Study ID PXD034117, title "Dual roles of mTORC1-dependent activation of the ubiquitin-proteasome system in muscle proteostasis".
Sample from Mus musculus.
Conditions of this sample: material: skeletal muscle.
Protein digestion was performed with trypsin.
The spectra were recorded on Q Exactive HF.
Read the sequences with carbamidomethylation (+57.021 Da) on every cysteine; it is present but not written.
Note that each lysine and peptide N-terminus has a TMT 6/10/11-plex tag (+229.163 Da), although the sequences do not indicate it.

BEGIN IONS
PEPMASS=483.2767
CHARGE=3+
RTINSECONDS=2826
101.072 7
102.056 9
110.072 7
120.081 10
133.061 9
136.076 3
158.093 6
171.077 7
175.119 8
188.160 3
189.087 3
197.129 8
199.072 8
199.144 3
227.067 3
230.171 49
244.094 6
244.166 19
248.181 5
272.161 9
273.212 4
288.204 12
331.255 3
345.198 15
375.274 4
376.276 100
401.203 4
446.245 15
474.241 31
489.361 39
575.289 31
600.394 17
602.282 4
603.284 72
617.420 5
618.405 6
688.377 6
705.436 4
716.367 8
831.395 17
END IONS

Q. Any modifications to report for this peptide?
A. No, none to report.

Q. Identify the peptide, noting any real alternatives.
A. DEEIDQLK (99%)

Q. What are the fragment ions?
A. 376.28: y1+, 603.28: b3+, 230.17: cleaved tag, 489.36: y2+, 474.24: b2+, 575.29: a3+, 831.40: b5+, 600.39: y3-NH3+, 446.25: a2+, 345.20: b1+, 102.06: immonium E, 716.37: b4+, 101.07: immonium Q, 244.09: DQ internal, 688.38: a4+, 617.42: y3+

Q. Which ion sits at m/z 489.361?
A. That peak, m/z 489.361, is y2+: the last 2 residues (LK), charge 1+.

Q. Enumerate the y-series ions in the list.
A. y1, y2 and y3.

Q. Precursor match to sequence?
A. By calculation the m/z is 483.2730, which means an error of +7.7 ppm.

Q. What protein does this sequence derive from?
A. Myosin-2 (Myh2, G3UW82), residues 1587 to 1594; number of other genes with the same peptide: 3.